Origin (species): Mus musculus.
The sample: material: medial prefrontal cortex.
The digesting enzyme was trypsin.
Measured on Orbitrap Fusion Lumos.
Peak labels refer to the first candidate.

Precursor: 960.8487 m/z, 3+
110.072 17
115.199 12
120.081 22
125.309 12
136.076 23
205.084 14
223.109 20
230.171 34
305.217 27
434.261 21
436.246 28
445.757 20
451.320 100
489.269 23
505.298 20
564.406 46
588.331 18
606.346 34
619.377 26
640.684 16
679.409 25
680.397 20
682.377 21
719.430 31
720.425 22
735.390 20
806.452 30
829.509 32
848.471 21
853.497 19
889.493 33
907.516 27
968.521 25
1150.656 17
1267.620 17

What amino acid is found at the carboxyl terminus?
Lysine, written K.

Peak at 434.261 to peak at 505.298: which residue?
The residue matching the gap of 71.037 is alanine (A), residue mass 71.037.

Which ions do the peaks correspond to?
451.320 y1 +K(+304.21)
564.406 y2 +I
853.497 y5 +SSD
968.521 y6 +D
434.261 b1 +(+304.21)-E
505.298 b2 +A
606.346 b3 +T
719.430 b4 +I
806.452 b5 +S
907.516 b6 +T
588.331 b3-H2O
889.493 b6-H2O
136.076 Y immonium
305.217 tag ion

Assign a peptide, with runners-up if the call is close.
(+304.21)-EATISTLETEGISYLDSSDIK(+304.21) (high)